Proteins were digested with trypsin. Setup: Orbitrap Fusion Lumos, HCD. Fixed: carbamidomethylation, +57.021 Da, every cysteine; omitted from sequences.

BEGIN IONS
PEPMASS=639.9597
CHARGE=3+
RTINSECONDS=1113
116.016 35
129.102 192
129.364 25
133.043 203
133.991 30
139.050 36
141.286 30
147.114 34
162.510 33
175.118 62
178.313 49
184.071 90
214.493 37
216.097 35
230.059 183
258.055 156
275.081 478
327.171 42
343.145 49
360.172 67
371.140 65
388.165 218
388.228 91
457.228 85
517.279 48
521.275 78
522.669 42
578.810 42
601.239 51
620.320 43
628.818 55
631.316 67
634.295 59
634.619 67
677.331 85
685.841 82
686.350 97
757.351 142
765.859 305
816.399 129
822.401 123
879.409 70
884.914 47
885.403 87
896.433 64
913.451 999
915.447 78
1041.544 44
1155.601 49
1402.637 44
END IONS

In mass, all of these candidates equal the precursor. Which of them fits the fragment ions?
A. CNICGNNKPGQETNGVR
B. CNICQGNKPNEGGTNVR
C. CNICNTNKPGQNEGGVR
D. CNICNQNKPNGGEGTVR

C

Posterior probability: 99%
Annotated peaks:
913.451  y(9)
275.081  b(2)
765.859  y(14)(2+)
388.165  b(3)
133.043  a(1)
258.055  b(2)-NH3
757.351  y(14)-NH3(2+)
816.399  y(8)
822.401  y(15)(2+)
388.228  y(4)
457.228  y(9)(2+)
677.331  y(13)-NH3(2+)
685.841  y(13)(2+)
521.275  y(10)(2+)
879.409  y(16)(2+)
360.172  a(3)
631.316  y(6)
371.140  b(3)-NH3
896.433  y(9)-NH3
175.118  y(1)
628.818  y(12)(2+)
1155.601  y(11)
517.279  y(5)
1041.544  y(10)
216.097  int. NT